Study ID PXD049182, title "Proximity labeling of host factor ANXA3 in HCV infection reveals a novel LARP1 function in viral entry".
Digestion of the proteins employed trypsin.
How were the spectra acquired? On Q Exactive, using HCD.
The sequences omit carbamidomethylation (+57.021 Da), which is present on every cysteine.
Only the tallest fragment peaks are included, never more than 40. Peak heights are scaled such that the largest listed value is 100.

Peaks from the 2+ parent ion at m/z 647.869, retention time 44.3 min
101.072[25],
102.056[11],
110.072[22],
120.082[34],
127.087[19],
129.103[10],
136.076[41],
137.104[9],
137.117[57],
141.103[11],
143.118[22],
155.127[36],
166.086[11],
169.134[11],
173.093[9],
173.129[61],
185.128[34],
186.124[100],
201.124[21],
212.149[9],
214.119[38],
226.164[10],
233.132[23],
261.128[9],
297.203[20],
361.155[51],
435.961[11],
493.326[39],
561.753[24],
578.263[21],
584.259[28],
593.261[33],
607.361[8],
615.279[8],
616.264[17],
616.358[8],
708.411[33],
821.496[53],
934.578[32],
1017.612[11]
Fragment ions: y1-H2O = 137.117 | y1 = 155.127 | a2 = 186.124 | b2 = 214.119 | y2 = 226.164 | int M(+15.99)I-CO = 233.132 | int M(+15.99)I = 261.128 | y3 = 297.203 | b3 = 361.155 | y5 = 493.326 | y6 = 607.361 | y7 = 708.411 | y8 = 821.496 | y9 = 934.578 | y10-CH4SO = 1017.612
Best hit: NVM(+15.99)ILTNPVAAK(+8.01) (prob. 99%)
Modified residues: oxidation on M3 and a heavy SILAC label on K12
Formula: C50[13C]6H99N13[15N]2O17S
Calculated mass: 1293.7206 Da
Intensity explained: 50%
From protein: Testin (TES, Q9UGI8)
Precursor neutral mass: 1293.723 Da
Order not fixed by the main ion series: N1-V2, P8-V9